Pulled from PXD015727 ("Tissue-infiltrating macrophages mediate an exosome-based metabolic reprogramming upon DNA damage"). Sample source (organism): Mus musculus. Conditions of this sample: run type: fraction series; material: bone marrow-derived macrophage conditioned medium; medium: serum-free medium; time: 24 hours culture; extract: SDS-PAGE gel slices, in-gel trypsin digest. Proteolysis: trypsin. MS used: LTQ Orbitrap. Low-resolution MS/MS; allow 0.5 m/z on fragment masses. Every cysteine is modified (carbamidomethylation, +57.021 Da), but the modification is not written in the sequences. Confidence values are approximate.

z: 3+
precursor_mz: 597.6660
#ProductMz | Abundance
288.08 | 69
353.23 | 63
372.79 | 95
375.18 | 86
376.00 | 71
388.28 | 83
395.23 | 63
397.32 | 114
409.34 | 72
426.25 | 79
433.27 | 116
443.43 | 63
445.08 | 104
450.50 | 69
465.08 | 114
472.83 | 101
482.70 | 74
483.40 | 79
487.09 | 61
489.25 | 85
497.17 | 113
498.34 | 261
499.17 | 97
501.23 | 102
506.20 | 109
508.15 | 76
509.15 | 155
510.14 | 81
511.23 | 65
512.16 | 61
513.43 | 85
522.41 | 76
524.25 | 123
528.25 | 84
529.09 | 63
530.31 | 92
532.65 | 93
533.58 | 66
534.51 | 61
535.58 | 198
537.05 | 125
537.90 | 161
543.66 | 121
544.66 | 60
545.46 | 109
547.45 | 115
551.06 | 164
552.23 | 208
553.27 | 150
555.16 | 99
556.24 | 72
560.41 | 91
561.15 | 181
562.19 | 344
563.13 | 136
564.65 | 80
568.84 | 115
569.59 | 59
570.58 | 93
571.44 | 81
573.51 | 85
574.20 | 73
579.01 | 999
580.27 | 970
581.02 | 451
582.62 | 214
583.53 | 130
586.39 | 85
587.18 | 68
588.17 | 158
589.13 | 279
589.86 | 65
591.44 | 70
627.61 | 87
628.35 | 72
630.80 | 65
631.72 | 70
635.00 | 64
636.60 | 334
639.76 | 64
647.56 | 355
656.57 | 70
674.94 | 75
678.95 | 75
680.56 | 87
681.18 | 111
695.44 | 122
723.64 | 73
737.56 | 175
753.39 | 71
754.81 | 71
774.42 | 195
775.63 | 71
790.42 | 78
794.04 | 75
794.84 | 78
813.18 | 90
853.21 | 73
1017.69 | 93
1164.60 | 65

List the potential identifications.
GFLDVVTREFEPLLR
Match probability: 0.99

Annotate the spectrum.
{"y14+++": 579.01, "y9++": 581.02, "b11++": 647.56, "y4": 498.34, "y6": 774.42, "y12++": 737.56, "b9++": 509.15, "b4": 433.27, "b8++": 445.08, "y4 iso1": 499.17, "b9": 1017.69, "y8++": 530.31, "y13++": 794.04, "y2": 288.08, "b10": 1164.60}

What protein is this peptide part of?
UDP-N-acetylhexosamine pyrophosphorylase-like protein 1 (Uap1l1, Q3TW96), residues 339 to 353.